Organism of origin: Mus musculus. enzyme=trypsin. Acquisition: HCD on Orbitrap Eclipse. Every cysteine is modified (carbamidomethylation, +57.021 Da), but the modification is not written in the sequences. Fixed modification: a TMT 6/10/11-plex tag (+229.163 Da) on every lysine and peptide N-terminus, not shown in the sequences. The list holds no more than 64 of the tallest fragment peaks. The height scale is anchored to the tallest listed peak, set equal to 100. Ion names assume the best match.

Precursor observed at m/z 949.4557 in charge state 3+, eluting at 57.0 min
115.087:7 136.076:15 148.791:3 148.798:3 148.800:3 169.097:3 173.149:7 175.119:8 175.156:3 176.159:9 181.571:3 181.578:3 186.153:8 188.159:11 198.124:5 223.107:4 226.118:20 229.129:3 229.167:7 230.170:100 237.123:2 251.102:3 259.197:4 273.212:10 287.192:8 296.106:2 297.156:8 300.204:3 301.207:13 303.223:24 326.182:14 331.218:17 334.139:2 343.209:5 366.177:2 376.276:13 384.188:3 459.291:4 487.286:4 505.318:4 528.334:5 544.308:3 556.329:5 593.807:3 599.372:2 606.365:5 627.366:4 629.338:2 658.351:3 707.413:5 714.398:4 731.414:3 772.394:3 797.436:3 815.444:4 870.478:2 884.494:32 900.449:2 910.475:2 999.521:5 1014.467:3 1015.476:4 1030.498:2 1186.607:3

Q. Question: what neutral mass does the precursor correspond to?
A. 2845.345 Da, which is the difference m/z − 1.00728 multiplied by 3.

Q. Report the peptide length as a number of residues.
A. 20 residues long.

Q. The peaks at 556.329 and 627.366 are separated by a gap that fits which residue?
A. The spacing of 71.037 matches alanine (A), whose residue mass is 71.037.

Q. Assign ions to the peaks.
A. immonium Y = 136.076; tag ion = 230.170; int. PQA = 297.156; a1 = 303.223; b1 = 331.218; y1 = 376.276; int. PQAS = 384.188; y2 = 505.318; a3 = 528.334; b3 = 556.329; y7^2 = 593.807; a4 = 599.372; y3 = 606.365; b4 = 627.366; y4 = 707.413; b5 = 714.398; b6-H2O = 797.436; b6 = 815.444; y5 = 870.478; y6 = 1030.498; y7 = 1186.607

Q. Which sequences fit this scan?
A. TPQASTYSYETSDRCYTTEK (confident, 99%)
Probably mixed in: AWGNNQDGVVASQPAR (2+), giving y1 = 175.119; y3 = 343.209; b2 = 487.286; b3 = 544.308; y6 = 629.338; b4 = 658.351; b5 = 772.394; y9 = 884.494; b6 = 900.449; y10 = 999.521; b7 = 1015.476